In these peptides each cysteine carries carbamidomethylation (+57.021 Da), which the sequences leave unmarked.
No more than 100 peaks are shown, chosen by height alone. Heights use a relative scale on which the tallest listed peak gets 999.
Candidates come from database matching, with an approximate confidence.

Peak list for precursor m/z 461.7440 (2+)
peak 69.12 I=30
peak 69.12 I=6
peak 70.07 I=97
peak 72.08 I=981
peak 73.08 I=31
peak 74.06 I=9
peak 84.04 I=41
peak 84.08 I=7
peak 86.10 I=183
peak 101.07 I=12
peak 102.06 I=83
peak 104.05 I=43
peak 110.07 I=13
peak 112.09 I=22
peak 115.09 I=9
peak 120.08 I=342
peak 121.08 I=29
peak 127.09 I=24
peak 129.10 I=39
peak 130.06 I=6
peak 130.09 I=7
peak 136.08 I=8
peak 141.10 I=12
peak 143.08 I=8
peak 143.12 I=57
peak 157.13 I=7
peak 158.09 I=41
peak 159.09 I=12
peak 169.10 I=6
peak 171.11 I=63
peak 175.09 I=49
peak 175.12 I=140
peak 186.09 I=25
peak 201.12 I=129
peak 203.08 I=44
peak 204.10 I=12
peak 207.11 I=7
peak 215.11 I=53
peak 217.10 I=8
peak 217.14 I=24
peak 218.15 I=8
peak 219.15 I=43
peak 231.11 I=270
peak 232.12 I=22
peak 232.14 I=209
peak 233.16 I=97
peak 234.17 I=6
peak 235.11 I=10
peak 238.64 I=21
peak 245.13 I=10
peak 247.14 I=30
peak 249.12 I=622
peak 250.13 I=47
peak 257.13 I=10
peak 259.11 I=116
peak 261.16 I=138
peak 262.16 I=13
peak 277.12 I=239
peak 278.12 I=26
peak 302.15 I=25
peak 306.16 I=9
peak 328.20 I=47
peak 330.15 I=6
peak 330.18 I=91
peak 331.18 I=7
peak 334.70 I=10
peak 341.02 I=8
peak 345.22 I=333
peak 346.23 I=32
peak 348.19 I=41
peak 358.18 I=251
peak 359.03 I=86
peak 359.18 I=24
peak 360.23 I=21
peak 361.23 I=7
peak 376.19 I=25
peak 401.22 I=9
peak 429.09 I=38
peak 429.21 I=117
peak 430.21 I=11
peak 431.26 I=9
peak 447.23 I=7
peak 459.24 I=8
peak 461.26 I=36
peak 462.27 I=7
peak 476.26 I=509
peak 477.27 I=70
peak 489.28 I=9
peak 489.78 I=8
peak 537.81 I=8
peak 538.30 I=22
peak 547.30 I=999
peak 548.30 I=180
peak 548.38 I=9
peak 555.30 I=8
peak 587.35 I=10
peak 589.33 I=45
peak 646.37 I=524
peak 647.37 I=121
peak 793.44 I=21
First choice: EFVAMLGR - 99%
PTMs: none | Monoisotopic mass: 921.4742 Da | Precursor error: -0.8 ppm | Matched intensity: 82% | Bonds covered: 7 of 7 | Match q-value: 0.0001 | Protein: Ubiquinone biosynthesis O-methyltransferase (ubiG, A0ABX6END4) | Observed mass: 921.473 Da | Order taken from the database: none
Peak annotations: 547.30 y5, 72.08 Imm-V, 249.12 a2, 646.37 y6, 476.26 y4, 120.08 Imm-F, 345.22 y3, 358.18 b3-H2O, 277.12 b2, 232.14 y2, 86.10 Imm-L/I, 548.30 y5 M+1, 175.12 y1, 647.37 y6 M+1, 429.21 b4-H2O, 259.11 b2-H2O, 102.06 a1, 477.27 y4 M+1, 171.11 internal-VA, 143.12 internal-VA-CO, 215.11 y2-NH3, 175.09 internal-AM-CO, 328.20 y3-NH3, 250.13 a2 M+1, 203.08 internal-AM, 219.15 internal-FV-CO, 104.05 Imm-M, 348.19 a3, 158.09 y1-NH3, 84.04 Imm-E-H2O, 346.23 y3 M+1, 73.08 Imm-V M+1, 247.14 internal-FV, 121.08 Imm-F M+1, 278.12 b2 M+1, 376.19 b3, 302.15 internal-VAM, 217.14 internal-ML-CO, 359.18 b3-H2O M+1, 112.09 Imm-R-NH3, 793.44 y7, 238.64 y4 2+, 430.21 b4-H2O M+1, 245.13 internal-ML, 459.24 y4-NH3

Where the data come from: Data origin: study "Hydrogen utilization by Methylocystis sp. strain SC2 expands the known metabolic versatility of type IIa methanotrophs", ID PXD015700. Species: Methylocystis hydrogenophila. The digest was prepared with trypsin. Mass spectrometer used: Q Exactive.